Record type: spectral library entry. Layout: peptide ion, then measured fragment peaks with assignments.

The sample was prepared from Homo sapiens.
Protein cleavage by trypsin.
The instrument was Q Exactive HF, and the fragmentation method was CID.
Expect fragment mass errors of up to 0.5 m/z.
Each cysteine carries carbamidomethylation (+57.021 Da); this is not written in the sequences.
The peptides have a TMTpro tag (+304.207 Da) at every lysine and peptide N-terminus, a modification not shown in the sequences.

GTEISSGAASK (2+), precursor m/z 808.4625
362.3, 0.061 "b1"
388.3, 0.061
451.4, 0.319 "y1"
452.2, 0.085 "y1 iso1"
463.3, 0.090 "b2"
538.4, 0.404 "y2"
592.3, 0.472 "b3"
606.4, 0.103
609.4, 0.310 "y3"
618.4, 0.091
645.2, 0.075
677.5, 0.115 "a4"
680.5, 0.107 "y4"
693.4, 0.080
705.4, 0.527 "b4"
706.4, 0.075 "b4 iso1"
708.6, 0.059
719.5, 0.060 "y5-H2O"
737.5, 0.279 "y5"
744.4, 1.000
745.3, 0.114
756.4, 0.138
764.6, 0.077 "a5"
775.4, 0.083
776.5, 0.155
782.6, 0.091
786.3, 0.106
790.5, 0.653
791.5, 0.096
792.4, 0.230 "b5"
793.4, 0.112 "b5 iso1"
799.6, 0.633 "p-H2O^2"
824.5, 0.216 "y6"
825.5, 0.057 "y6 iso1"
861.5, 0.079 "b6-H2O"
879.4, 0.161 "b6"
911.5, 0.651 "y7"
912.5, 0.102 "y7 iso1"
936.4, 0.104 "b7"
979.6, 0.069 "a8"
1007.5, 0.392 "b8"
1008.5, 0.074 "b8 iso1"
1024.6, 0.331 "y8"
1025.6, 0.072 "y8 iso1"
1078.6, 0.345 "b9"
1093.6, 0.101
1147.6, 0.062 "b10-H2O"
1153.6, 0.147 "y9"
1165.5, 0.243 "b10"
1183.6, 0.057
1254.7, 0.060 "y10"
1311.6, 0.095
1386.8, 0.191
1440.7, 0.064
1442.7, 0.058
1454.7, 0.208
1455.8, 0.452
1456.8, 0.293
1457.8, 0.293
1458.8, 0.807
1459.8, 0.335
1460.8, 0.719
1461.8, 0.402
1462.8, 0.059
Probability: 0.99

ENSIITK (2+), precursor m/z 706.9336
230.2, 0.079
305.2, 0.046
388.4, 0.052
406.2, 0.115 "a1"
434.2, 0.373 "b1"
451.3, 0.615 "y1"
452.3, 0.057 "y1 iso1"
548.3, 0.309 "b2"
552.4, 0.906 "y2"
607.5, 0.073 "a3"
617.3, 0.068 "b3-H2O"
635.3, 0.270 "b3"
636.6, 0.049
654.6, 0.046
665.4, 0.791 "y3"
666.3, 0.117 "y3 iso1"
671.6, 0.139
674.2, 0.055
674.9, 0.059
675.7, 0.134
679.6, 0.067
680.5, 0.049
685.0, 0.067
685.7, 0.050
689.1, 0.203
690.7, 0.799
691.5, 0.174
694.7, 0.053
697.8, 0.305 "p-H2O^2"
698.5, 0.583
720.4, 0.141 "a4"
730.3, 0.130 "b4-H2O"
731.3, 0.049
748.4, 0.627 "b4"
749.4, 0.109 "b4 iso1"
760.6, 0.060 "y4-H2O"
778.4, 0.234 "y4"
833.5, 0.046 "a5"
847.4, 0.097
861.5, 0.791 "b5"
862.4, 0.069 "b5 iso1"
865.5, 0.293 "y5"
918.6, 0.079
944.6, 0.107 "b6-H2O"
962.5, 0.355 "b6"
979.6, 0.492 "y6"
980.7, 0.171 "y6 iso1"
981.7, 0.103
1108.6, 0.114
1180.7, 0.051
1183.7, 0.338
1234.7, 0.051
1237.7, 0.091
1238.6, 0.088
1239.6, 0.062
1240.7, 0.059
1251.7, 0.172
1252.7, 0.564
1253.7, 0.424
1254.7, 0.314
1255.7, 1.000
1256.8, 0.538
1257.7, 0.842
1258.7, 0.414
Probability: 0.99